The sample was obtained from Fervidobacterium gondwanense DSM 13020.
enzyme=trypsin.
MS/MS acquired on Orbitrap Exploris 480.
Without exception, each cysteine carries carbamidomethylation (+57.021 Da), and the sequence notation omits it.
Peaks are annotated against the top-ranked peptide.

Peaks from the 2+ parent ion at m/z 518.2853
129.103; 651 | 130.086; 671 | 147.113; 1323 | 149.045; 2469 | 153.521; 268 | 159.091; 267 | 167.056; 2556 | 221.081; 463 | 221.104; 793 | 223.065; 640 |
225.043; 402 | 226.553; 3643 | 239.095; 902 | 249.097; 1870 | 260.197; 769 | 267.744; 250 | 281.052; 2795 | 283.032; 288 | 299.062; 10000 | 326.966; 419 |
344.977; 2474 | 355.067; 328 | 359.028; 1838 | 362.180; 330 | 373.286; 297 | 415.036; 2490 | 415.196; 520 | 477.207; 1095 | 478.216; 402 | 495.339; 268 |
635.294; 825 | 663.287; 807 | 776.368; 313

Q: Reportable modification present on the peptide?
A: Yes. On the peptide: cyclisation to pyroglutamate on the N-terminus.

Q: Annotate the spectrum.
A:
129.103	y1-H2O
130.086	y1-NH3
147.113	y1
159.091	Imm-W
221.104	a2
249.097	b2
260.197	y2
362.180	b3
373.286	y3
477.207	b4
635.294	a5
663.287	b5
776.368	b6

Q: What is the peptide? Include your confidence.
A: [-17.0265]-QHLDWLIK
Reliability: 0.99

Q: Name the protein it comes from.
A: Uncharacterized conserved protein, DUF1015 family (SAMN02745226_00796, A0A1M7SDN8), residues 70 to 77.

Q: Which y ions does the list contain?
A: y1, y2 and y3.

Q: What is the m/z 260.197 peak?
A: m/z 260.197 is assigned as y2, that is, the last 2 residues (IK), charge 1+.